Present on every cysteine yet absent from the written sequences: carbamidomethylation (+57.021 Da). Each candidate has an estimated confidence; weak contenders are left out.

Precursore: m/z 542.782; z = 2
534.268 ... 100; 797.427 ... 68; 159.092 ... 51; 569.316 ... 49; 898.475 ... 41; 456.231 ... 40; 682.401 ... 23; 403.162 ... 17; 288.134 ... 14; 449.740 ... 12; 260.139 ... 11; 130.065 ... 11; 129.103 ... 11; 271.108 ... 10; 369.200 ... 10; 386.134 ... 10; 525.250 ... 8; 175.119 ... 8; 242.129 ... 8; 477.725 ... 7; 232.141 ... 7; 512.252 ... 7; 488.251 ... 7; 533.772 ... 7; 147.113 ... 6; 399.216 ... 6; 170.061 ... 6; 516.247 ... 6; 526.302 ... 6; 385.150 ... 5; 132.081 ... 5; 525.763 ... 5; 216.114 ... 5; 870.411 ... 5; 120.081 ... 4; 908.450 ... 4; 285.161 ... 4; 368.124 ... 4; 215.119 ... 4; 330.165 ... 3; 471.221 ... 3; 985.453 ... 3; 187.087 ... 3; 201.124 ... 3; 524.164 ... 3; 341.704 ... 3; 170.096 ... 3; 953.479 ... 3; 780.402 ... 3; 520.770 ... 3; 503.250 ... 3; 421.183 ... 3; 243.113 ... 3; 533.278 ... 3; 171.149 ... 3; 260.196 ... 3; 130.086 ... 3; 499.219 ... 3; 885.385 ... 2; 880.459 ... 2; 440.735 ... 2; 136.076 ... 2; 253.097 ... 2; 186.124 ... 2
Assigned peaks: y1 +R 175.119 | y2 +G 232.141 | y3 +H 369.200 | y4 +S 456.231 | y5 +L 569.316 | y5(2+) 285.161 | y6 +I 682.401 | y6(2+) 341.704 | y7 +D 797.427 | y7(2+) 399.216 | y8 +T 898.475 | y8(2+) 449.740 | b2 +WT 288.134 | b3 +D 403.162 | b4 +I 516.247 | y7-17 780.402 | y8-18 880.459 | y8-18(2+) 440.735 | b3-18 385.150 | a2 260.139 | a4 488.251 | p-18(2+) 533.772 | p-17(2+) 534.268 | internal-LS 201.124 | internal-TDI 330.165 | immonium W 159.092
Candidate sequences:
1) WTDILSHGR - 0.99
Molecular formula: C48H73N15O14
Explained intensity: 74%
Cleavages seen: 8 of 8
Measured neutral mass: 1083.549 Da
Residues the ladder does not order: none

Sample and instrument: Sample conditions: run type: standard; material: synthetic tryptic peptide pool. For these measurements the instrument was Orbitrap Fusion ETD and fragmentation was done by HCD. The peptides are synthetic standards.